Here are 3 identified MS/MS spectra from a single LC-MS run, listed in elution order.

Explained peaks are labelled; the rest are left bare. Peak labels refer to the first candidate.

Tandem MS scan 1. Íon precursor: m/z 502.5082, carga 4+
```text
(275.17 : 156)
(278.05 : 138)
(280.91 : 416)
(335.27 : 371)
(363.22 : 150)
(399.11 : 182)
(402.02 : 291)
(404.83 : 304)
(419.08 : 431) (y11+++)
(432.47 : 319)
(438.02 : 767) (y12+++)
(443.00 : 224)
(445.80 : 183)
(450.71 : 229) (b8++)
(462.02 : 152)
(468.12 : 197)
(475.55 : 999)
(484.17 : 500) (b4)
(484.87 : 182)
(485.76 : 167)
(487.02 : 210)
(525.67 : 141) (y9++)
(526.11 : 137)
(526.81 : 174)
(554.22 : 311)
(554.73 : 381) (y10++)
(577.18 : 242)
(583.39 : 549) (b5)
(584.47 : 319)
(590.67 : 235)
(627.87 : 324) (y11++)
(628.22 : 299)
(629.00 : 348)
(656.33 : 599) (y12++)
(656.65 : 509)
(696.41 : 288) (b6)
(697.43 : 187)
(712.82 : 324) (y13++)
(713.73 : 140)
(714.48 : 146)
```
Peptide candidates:
#1 LRDVVIGM[+15.9949]GAC[+57.0215]TDSKVNR - good, 90%
Formula: C81H143N27O28S2; Monoisotopic mass: 2006.0037 Da; Intensity explained: 37%; Cleavages seen: 6 of 17

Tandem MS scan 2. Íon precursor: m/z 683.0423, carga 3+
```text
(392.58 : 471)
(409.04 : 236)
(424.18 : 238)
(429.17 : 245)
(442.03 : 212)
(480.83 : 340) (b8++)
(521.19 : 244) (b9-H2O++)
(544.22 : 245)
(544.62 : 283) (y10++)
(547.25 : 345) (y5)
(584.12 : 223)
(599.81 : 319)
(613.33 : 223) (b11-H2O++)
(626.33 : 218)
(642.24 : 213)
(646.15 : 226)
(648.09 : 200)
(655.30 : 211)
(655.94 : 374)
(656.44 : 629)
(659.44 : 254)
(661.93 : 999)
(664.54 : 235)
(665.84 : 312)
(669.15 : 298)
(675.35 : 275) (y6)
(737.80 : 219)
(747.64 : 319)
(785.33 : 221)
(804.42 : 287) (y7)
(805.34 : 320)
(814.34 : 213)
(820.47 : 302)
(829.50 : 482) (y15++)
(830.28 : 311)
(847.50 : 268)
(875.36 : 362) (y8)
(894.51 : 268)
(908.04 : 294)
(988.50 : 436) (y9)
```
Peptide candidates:
#1 M[+15.9949]NKTQLIDVIAEKAELSK - good, 90%
Formula: C88H155N23O30S; Monoisotopic mass: 2046.1031 Da; Intensity explained: 26%; Cleavages seen: 7 of 17

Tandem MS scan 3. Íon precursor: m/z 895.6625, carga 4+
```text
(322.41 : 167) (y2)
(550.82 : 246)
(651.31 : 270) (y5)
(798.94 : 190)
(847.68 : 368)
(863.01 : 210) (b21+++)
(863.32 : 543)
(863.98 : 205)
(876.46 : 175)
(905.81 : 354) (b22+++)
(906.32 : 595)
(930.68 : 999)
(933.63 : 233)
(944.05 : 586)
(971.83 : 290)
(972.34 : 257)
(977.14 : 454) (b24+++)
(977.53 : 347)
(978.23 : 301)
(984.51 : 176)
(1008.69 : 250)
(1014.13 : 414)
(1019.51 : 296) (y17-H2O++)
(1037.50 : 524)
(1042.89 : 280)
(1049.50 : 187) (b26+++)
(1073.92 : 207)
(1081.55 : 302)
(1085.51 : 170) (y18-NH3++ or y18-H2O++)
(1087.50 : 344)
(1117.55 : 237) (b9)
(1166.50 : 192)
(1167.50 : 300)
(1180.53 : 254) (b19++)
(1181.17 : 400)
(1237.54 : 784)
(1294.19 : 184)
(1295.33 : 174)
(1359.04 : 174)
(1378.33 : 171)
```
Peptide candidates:
#1 HNPEFTMMELYMAYADYHDLIELTESLFR - good, 90%
Formula: C162H235N37O49S3; Monoisotopic mass: 3578.6197 Da; Intensity explained: 20%; Cleavages seen: 7 of 28

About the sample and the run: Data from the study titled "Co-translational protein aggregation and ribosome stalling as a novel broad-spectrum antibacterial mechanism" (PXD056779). The sample derives from Escherichia coli. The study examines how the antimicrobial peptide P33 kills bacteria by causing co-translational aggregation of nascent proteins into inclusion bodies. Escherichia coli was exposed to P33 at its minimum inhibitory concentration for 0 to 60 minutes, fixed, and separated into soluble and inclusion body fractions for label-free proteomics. Recorded for this sample: material: cells. The digest was prepared with trypsin. The instrument in this experiment was LTQ Orbitrap Elite. Fragment masses are of low resolution, good to about 0.5 m/z.